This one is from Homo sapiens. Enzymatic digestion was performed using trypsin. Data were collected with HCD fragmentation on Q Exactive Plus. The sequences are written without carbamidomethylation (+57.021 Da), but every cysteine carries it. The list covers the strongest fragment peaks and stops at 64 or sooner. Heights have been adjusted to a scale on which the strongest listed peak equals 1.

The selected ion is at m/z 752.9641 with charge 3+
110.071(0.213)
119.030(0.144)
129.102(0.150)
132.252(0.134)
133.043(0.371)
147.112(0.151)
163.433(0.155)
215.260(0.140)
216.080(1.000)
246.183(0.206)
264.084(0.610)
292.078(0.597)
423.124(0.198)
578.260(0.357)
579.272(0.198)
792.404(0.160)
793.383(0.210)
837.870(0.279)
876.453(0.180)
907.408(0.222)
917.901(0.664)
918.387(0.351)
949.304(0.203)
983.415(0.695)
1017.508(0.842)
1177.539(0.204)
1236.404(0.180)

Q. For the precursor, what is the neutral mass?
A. 2255.870 Da, which is the difference m/z − 1.00728 multiplied by 3.

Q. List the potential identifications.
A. CMMCSLCHCPGATIGCDVK
Match probability: 99%

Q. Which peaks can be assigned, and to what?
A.
110.07  imm H
129.10  y1-H2O
133.04  a1
147.11  y1
246.18  y2
264.08  a2
292.08  b2
423.12  b3
578.26  y5
792.40  y7
837.87  y15++
917.90  y16++
983.42  y17++
1017.51  y10
1177.54  y11

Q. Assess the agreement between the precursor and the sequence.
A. The expected m/z is 752.9655, making the error -1.9 ppm.

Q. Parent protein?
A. Isoform 5 of PHD finger protein 6 (PHF6, Q8IWS0-5), residues 45 to 63.

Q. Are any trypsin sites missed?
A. The peptide contains none.